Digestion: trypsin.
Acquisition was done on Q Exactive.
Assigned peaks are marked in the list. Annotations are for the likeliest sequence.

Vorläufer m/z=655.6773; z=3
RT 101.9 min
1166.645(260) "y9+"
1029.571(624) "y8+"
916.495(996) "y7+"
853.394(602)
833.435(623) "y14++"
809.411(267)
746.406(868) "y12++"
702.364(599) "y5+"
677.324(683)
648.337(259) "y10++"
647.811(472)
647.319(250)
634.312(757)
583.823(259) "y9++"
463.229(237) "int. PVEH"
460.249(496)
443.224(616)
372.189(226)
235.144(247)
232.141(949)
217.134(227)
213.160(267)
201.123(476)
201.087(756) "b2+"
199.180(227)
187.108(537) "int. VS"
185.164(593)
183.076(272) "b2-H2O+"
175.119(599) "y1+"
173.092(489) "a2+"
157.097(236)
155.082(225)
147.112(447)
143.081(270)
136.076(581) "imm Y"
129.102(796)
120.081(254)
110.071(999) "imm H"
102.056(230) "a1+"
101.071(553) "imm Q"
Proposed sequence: EAVSSPVEHLTLHYQVR
Conf.: firm
Next best: none close
Modified residues: none
Molecular formula: C87H137N25O27
Theoretical neutral mass: 1964.0116 Da
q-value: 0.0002
Measured neutral mass: 1964.010 Da
Residues the ladder does not order: E1-A2, P6-V7, T11-L12, H13-V16